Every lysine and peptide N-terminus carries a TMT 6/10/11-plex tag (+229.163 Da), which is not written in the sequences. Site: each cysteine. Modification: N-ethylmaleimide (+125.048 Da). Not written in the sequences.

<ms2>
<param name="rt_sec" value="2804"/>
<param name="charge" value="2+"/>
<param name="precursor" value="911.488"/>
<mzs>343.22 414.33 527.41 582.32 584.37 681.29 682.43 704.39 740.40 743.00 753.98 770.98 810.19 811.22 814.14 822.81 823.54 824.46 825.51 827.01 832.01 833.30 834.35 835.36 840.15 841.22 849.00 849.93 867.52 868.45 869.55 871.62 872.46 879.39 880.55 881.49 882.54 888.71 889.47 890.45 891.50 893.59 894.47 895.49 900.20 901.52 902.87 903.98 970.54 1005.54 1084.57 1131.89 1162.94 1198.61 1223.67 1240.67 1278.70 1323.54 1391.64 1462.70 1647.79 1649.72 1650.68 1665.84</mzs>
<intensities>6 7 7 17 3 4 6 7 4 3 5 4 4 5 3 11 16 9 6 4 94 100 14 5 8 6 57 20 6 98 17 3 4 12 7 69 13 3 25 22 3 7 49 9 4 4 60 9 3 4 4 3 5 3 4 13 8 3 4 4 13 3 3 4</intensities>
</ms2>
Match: LALGGCTNRPFYR (confidence 99%)
Mods: only the fixed ones
Explained intensity: 16%
Bonds covered: 8 of 12
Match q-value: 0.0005
Protein match: Small ribosomal subunit protein bS16m (Mrps16, Q9CPX7)
Observed mass: 1820.961 Da
Residues whose order the peaks leave open: G5-T7, P10-Y12
Ions assigned:
343.22 → b1
414.33 → b2
527.41 → b3
582.32 → y4
584.37 → b4
740.40 → y12^2+
902.87 → parent-H2O^2+
970.54 → b7
1084.57 → b8
1223.67 → b9-NH3
1240.67 → b9
1391.64 → y11-NH3
1462.70 → y12-NH3
1647.79 → b12

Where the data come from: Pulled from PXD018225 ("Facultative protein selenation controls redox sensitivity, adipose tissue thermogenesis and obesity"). This sample is of Mus musculus origin. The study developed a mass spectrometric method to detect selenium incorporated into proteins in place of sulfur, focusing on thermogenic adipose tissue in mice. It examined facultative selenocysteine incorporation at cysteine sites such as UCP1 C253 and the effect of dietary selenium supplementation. Cleavage enzyme: trypsin. Acquisition details: instrument LTQ Orbitrap Velos, fragmentation CID. Fragment masses are of low resolution, good to about 0.5 m/z.